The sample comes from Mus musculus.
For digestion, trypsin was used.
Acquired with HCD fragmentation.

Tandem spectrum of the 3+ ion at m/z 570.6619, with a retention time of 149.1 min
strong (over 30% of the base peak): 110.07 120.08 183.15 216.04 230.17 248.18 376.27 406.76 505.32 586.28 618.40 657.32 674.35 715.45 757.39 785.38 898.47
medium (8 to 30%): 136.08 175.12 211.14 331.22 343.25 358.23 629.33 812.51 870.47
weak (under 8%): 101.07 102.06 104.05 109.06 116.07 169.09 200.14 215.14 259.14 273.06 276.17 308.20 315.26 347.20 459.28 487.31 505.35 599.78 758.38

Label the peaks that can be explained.
- 101.07: imm(Q)
- 102.06: imm(E)
- 136.08: imm(Y)
- 183.15: int. IP-CO
- 211.14: int. IP
- 216.04: imm(Y(ph))
- 230.17: cleaved tag
- 308.20: int. IPP
- 315.26: a1
- 343.25: b1
- 358.23: y4++
- 376.27: y1
- 406.76: y5++
- 487.31: y2-H2O
- 505.32: y2
- 586.28: b2
- 618.40: y3
- 629.33: a3
- 657.32: b3
- 715.45: y4
- 757.39: a4
- 785.38: b4
- 812.51: y5
- 870.47: a5
- 898.47: b5

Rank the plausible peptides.
[TMT6plex]-LY[Phospho]AQIPPIEK[TMT6plex] 99%